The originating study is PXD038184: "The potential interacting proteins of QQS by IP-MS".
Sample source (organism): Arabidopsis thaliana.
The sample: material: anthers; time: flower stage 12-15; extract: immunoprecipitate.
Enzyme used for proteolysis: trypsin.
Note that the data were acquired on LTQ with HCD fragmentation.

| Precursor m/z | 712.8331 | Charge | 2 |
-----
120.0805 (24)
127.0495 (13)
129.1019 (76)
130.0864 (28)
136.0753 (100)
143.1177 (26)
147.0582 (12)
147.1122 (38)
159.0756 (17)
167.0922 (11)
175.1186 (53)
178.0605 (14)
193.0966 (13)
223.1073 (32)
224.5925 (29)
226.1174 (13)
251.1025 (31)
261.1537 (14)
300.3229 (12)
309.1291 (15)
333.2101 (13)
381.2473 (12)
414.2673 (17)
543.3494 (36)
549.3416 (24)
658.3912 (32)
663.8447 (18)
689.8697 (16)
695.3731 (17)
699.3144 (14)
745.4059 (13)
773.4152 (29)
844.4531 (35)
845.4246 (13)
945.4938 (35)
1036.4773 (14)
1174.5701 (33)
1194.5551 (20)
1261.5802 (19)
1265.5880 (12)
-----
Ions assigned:
mz,ion
175.12,y1 +R
658.39,y5
773.42,y6 +D
844.45,y7 +A
945.49,y8 +T
1174.57,y10 +GD(cam)
251.10,b2 +YS
223.11,a2
136.08,Y immonium
Call: YSGD(cam)TADLQLER
Certainty: 0.75
Neutral mass: 1423.652 Da